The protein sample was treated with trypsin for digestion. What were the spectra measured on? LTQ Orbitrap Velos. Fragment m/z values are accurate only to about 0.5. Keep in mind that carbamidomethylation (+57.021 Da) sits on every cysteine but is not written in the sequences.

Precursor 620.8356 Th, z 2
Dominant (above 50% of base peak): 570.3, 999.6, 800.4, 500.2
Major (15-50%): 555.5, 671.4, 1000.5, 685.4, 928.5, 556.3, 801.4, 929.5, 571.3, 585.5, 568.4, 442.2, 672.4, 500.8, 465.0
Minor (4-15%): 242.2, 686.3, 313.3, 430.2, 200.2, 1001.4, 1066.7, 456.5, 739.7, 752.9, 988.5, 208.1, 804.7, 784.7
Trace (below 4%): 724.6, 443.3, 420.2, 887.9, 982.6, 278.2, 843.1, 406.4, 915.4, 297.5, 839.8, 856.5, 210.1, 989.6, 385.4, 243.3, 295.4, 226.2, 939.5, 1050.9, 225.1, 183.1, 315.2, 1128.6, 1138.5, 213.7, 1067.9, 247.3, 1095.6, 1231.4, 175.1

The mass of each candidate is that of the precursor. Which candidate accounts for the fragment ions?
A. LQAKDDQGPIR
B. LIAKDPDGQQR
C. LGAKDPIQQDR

A fits best.

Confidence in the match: 99%
Labelled peaks: 175.1: y1+ | 242.2: b2+ | 313.3: b3+ | 385.4: y3+ | 442.2: y4+ | 443.3: y4+ iso1 | 465.0: y8++ | 500.2: y9++ | 555.5: y10-H2O++ | 570.3: y5+ | 571.3: y5+ iso1 | 671.4: b6+ | 672.4: b6+ iso1 | 685.4: y6+ | 686.3: y6+ iso1 | 800.4: y7+ | 801.4: y7+ iso1 | 856.5: b8+ | 928.5: y8+ | 929.5: y8+ iso1 | 982.6: y9-NH3+ | 999.6: y9+ | 1000.5: y9+ iso1 | 1066.7: b10+ | 1067.9: b10+ iso1